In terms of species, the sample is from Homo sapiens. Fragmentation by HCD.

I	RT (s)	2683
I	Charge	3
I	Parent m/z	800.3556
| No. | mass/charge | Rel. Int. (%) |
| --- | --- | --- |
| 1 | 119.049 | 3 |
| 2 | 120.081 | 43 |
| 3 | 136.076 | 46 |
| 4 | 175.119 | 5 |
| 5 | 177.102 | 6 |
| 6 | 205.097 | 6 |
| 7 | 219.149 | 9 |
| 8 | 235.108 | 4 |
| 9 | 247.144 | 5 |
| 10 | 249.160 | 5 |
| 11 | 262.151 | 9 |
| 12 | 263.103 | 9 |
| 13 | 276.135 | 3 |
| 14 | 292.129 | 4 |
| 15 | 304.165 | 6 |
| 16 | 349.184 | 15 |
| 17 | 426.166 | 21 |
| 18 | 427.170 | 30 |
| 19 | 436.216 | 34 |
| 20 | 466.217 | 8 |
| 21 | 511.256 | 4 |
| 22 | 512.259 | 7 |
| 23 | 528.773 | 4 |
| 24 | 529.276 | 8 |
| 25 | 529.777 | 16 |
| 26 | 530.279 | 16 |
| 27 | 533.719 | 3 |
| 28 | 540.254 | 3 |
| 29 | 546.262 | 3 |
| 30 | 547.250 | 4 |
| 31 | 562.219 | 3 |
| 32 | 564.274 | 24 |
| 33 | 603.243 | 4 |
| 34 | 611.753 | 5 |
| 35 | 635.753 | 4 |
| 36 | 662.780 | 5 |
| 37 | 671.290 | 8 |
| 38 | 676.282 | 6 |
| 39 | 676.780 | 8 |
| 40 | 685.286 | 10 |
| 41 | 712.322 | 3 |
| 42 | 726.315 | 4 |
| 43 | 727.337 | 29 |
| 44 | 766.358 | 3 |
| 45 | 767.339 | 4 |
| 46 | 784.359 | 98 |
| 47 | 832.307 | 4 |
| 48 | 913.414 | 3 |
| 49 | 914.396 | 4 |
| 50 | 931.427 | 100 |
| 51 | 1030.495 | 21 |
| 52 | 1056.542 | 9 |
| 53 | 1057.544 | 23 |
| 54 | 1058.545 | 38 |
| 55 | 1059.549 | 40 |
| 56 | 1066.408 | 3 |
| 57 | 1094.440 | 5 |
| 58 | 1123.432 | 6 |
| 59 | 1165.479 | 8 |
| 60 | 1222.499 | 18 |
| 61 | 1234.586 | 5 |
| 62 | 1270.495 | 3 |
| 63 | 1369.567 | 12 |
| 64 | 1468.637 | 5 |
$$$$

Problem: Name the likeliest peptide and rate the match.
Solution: VNTDRDDDYAGFVFGYQSSSR
How sure: 99%
Runners-up: none in contention

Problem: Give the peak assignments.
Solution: 120.081 imm. F, 136.076 imm. Y, 175.119 y1+, 177.102 internal GF-CO, 205.097 internal GF, 219.149 internal FV-CO, 235.108 internal YA, 247.144 internal FV, 262.151 y2+, 276.135 internal AGF, 292.129 internal YQ, 304.165 internal GFV, 349.184 y3+, 436.216 y4+, 466.217 y8++, 546.262 y5-H2O+, 547.250 y5-NH3+, 564.274 y5+, 603.243 b11-NH3++, 611.753 b11++, 676.282 b12-H2O++, 676.780 b12-NH3++, 685.286 b12++, 726.315 b13-NH3++, 727.337 y6+, 767.339 y7-NH3+, 784.359 y7+, 913.414 y8-H2O+, 914.396 y8-NH3+, 931.427 y8+, 1030.495 y9+, 1094.440 b9+, 1165.479 b10+, 1222.499 b11+, 1234.586 y11+, 1369.567 b12+, 1468.637 b13+